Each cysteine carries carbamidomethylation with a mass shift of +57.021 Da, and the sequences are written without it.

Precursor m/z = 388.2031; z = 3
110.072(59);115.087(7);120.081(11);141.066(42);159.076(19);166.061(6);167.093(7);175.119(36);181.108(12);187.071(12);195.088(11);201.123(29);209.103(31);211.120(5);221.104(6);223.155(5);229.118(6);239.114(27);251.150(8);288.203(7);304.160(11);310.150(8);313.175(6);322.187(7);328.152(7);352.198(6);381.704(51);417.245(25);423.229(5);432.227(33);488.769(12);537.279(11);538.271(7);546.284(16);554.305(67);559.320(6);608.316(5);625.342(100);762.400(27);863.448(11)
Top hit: AN[Deamidated]LTHAHLER
Confidence: high
Other candidates: none
Mods: deamidation on N2
Formula: C49H79N17O16
Mass error: -1.4 ppm
Share of listed intensity explained: 85%
Backbone bonds with an ion: 9 of 9
From protein: Nyctalopin (NYX, Q9GZU5)
Organism: Homo sapiens
Annotated peaks:
110.072(59) = H immonium;115.087(7) = ?;120.081(11) = ?;141.066(42) = ?;159.076(19) = a2;166.061(6) = ?;167.093(7) = ?;175.119(36) = y1;181.108(12) = internal HA-CO;187.071(12) = b2;195.088(11) = ?;201.123(29) = internal N[Deamidated]L-CO;209.103(31) = internal HA;211.120(5) = internal TH-CO;221.104(6) = internal TH-H2O;223.155(5) = internal HL-CO;229.118(6) = internal N[Deamidated]L;239.114(27) = internal TH;251.150(8) = internal HL;288.203(7) = ?;304.160(11) = y2;310.150(8) = internal THA;313.175(6) = y5 2+;322.187(7) = internal AHL;328.152(7) = ?;352.198(6) = internal LTH;381.704(51) = y6 2+;417.245(25) = y3;423.229(5) = ?;432.227(33) = y7 2+;488.769(12) = y8 2+;537.279(11) = y4-NH3;538.271(7) = ?;546.284(16) = y9 2+;554.305(67) = y4;559.320(6) = ?;608.316(5) = y5-NH3;625.342(100) = y5;762.400(27) = y6;863.448(11) = y7

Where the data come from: The sample analysed here came from Homo sapiens. Fragmentation type: HCD.